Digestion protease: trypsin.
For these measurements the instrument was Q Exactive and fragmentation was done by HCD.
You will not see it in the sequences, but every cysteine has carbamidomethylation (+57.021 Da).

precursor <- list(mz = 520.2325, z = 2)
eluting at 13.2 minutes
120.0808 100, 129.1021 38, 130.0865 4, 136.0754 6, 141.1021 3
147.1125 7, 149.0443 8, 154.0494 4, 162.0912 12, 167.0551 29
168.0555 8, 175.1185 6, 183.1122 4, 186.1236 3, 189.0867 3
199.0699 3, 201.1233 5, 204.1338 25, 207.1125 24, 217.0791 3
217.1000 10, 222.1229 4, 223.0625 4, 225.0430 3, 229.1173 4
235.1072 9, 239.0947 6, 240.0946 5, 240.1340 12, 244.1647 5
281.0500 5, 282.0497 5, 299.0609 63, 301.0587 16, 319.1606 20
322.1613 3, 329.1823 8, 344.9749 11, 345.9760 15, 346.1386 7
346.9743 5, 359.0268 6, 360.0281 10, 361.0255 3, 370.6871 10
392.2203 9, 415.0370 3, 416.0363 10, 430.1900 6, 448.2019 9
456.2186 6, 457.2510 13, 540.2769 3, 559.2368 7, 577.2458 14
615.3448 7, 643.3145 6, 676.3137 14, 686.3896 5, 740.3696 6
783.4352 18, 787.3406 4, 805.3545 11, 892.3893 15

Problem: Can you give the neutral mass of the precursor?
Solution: First m/z − 1.00728, then × 2: 1038.450 Da.

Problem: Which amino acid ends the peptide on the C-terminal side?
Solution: Lysine (K).

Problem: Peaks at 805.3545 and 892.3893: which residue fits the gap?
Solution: The difference is 87.0348, which corresponds to serine (S), residue mass 87.0320.

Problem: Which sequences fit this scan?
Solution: FSEVEEN[Deamidated]GK
Estimated probability: 0.99

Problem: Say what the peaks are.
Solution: 120.0808 -> Imm-F; 129.1021 -> y1-H2O; 130.0865 -> y1-NH3; 147.1125 -> y1; 186.1236 -> y2-H2O; 201.1233 -> EV-CO internal; 204.1338 -> y2; 207.1125 -> a2; 229.1173 -> EV internal; 235.1072 -> b2; 319.1606 -> y3; 346.1386 -> b3-H2O; 430.1900 -> y4-H2O; 448.2019 -> y4; 559.2368 -> y5-H2O; 577.2458 -> y5; 676.3137 -> y6; 787.3406 -> y7-H2O; 805.3545 -> y7; 892.3893 -> y8

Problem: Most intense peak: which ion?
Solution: Peak m/z 120.0808 -> Imm-F: the immonium ion of phenylalanine.

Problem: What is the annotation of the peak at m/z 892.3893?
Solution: For m/z 892.3893, the assignment is y8: the last 8 residues (SEVEENGK), charge 1+.

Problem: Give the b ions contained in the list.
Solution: b2.

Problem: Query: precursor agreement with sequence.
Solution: The theoretical m/z is 520.2326, which gives an error of -0.1 ppm.